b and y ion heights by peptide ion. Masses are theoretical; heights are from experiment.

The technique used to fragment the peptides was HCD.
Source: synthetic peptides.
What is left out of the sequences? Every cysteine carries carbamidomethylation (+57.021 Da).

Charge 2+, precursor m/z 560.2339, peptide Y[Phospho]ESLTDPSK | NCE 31
{147.1128, 9} <y1>
{234.1448, 7} <y2>
{331.1976, 91} <y3>
{373.0795, 40} <b2>
{446.2245, 18} <y4>
{460.1116, 14} <b3>
{547.2722, 37} <y5>
{660.3563, 22} <y6>
{674.2433, 1} <b5>
{747.3883, 100} <y7>
{876.4309, 9} <y8>

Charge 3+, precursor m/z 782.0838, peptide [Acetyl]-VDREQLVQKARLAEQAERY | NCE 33
{338.1823, 61} <y2>
{392.2034, 9} <b6^2>
{413.2143, 23} <b3>
{538.2620, 12} <y4>
{603.8149, 18} <y10^2>
{605.3329, 16} <b10^2>
{666.3206, 49} <y5>
{667.8624, 9} <y11^2>
{670.3155, 26} <b5>
{683.3835, 36} <b11^2>
{731.8917, 12} <y12^2>
{781.4259, 100} <y13^2>
{783.3995, 51} <b6>
{795.3632, 16} <y6>
{837.9680, 32} <y14^2>
{839.9654, 91} <b14^2>
{866.4003, 26} <y7>
{882.4680, 54} <b7>
{901.9972, 51} <y15^2>
{903.9947, 27} <b15^2>
{939.5132, 45} <b16^2>
{966.5185, 49} <y16^2>
{979.4843, 42} <y8>
{1004.0345, 88} <b17^2>
{1010.5266, 24} <b8>

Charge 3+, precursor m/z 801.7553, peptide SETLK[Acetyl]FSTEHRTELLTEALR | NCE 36
{175.1190, 27} <y1>
{217.0819, 51} <b2>
{318.1296, 30} <b3>
{359.2401, 15} <y3>
{589.3304, 5} <y5>
{601.3486, 4} <y10^2>
{669.8781, 48} <y11^2>
{702.4145, 4} <y6>
{734.3994, 7} <y12^2>
{784.9232, 6} <y13^2>
{815.4985, 11} <y7>
{828.4392, 52} <y14^2>
{901.9734, 100} <y15^2>
{987.0262, 79} <y16^2>
{1043.5682, 31} <y17^2>
{1045.5887, 20} <y9>
{1094.0920, 24} <y18^2>

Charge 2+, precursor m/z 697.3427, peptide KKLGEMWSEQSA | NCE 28
{177.0870, 70} <y2>
{257.1972, 20} <b2>
{305.1456, 40} <y3>
{370.2813, 20} <b3>
{480.7522, 10} <b8^2>
{521.2202, 10} <y5>
{545.2735, 30} <b9^2>
{556.3453, 30} <b5>
{609.3028, 100} <b10^2>
{652.8188, 85} <b11^2>
{687.3858, 30} <b6>
{707.2995, 15} <y6>
{873.4651, 55} <b7>
{960.4971, 35} <b8>
{1089.5398, 55} <b9>
{1217.5983, 25} <b10>

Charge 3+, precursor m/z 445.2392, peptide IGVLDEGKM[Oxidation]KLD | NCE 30
{134.0448, 14} <y1>
{171.1128, 24} <b2>
{247.1288, 14} <y2>
{270.1812, 17} <b3>
{325.6807, 1} <y5^2>
{354.1915, 8} <y6^2>
{375.2238, 7} <y3>
{418.7128, 13} <y7^2>
{476.2262, 23} <y8^2>
{498.2922, 4} <b5>
{522.2592, 8} <y4>
{532.7682, 65} <y9^2>
{544.2944, 23} <b10^2>
{582.3025, 19} <y10^2>
{610.8132, 100} <y11^2>
{650.3542, 4} <y5>
{707.3756, 16} <y6>
{836.4182, 13} <y7>
{951.4452, 22} <y8>
{1064.5293, 9} <y9>

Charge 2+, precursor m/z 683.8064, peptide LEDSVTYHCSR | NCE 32
{175.1190, 4} <y1>
{243.1339, 31} <b2>
{262.1510, 7} <y2>
{358.1609, 17} <b3>
{361.6556, 3} <y5^2>
{412.1794, 10} <y6^2>
{422.1816, 19} <y3>
{445.1929, 11} <b4>
{461.7136, 6} <y7^2>
{505.2296, 17} <y8^2>
{544.2613, 2} <b5>
{559.2405, 41} <y4>
{562.7431, 23} <y9^2>
{627.2644, 20} <y10^2>
{645.3090, 2} <b6>
{722.3039, 44} <y5>
{808.3723, 1} <b7>
{823.3516, 100} <y6>
{922.4200, 23} <y7>
{945.4312, 3} <b8>
{1009.4520, 24} <y8>
{1105.4619, 2} <b9>
{1124.4789, 55} <y9>
{1253.5215, 9} <y10>

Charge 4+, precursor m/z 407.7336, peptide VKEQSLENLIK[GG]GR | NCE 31
{175.1190, 6} <y1>
{228.1707, 4} <b2>
{232.1404, 31} <y2>
{237.6428, 2} <y3^2>
{286.6556, 1} <b5^2>
{294.1848, 8} <y4^2>
{350.7269, 4} <y5^2>
{407.7483, 7} <y6^2>
{464.7404, 3} <b8^2>
{472.2696, 2} <y7^2>
{474.2783, 100} <y3>
{485.2718, 4} <b4>
{521.2824, 2} <b9^2>
{572.3038, 6} <b5>
{587.3624, 48} <y4>
{685.3879, 5} <b6>
{700.4464, 10} <y5>
{814.4305, 9} <b7>
{928.4734, 15} <b8>

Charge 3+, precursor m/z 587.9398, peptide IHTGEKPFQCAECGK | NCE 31
{147.1128, 14} <y1>
{204.1343, 10} <y2>
{251.1503, 76} <b2>
{352.1979, 8} <b3>
{364.1649, 16} <y3>
{426.6706, 3} <y7^2>
{493.2075, 6} <y4>
{538.2620, 6} <b5>
{548.7311, 11} <y9^2>
{564.2446, 9} <y5>
{612.7786, 17} <y10^2>
{677.2999, 3} <y11^2>
{699.8271, 3} <b12^2>
{705.8107, 28} <y12^2>
{724.2753, 18} <y6>
{756.3345, 100} <y13^2>
{852.3339, 9} <y7>
{999.4023, 7} <y8>
{1096.4551, 51} <y9>